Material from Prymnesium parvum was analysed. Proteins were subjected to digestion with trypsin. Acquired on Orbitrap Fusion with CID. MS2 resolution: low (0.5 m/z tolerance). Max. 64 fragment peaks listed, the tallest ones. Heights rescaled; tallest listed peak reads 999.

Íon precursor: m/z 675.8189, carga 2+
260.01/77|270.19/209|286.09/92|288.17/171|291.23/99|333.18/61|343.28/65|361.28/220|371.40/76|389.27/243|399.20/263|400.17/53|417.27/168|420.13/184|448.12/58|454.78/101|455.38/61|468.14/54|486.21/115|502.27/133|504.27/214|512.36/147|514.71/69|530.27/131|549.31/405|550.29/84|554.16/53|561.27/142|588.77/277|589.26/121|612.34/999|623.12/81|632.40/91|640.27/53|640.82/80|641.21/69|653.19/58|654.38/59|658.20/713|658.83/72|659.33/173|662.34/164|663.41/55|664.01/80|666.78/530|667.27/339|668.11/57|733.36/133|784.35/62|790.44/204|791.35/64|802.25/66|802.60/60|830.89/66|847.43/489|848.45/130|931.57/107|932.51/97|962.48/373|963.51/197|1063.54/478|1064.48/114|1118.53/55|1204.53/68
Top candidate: SSITDGGALEEGSK
Conf.: 99%
Mods: none
Chemical formula: C54H91N15O25
Observed mass: 1349.623 Da
Termini: one end was not made by the enzyme
Order not fixed by the main ion series: G12-S13
Matched peaks:
666.78,parent-H2O(2+)
847.43,y9
1063.54,y11
549.31,y5
962.48,y10
588.77,y12(2+)
389.27,b4
361.28,a4
504.27,b5
270.19,b3-H2O
790.44,y8
963.51,y10 13C
420.13,y4
288.17,b3
662.34,y6
561.27,b6
733.36,y7
848.45,y9 13C
486.21,b5-H2O
1064.48,y11 13C
931.57,b10
291.23,y3
632.40,y13(2+)
550.29,y5 13C
1204.53,b13
791.35,y8 13C
784.35,b9-H2O
802.60,b9
663.41,y6 13C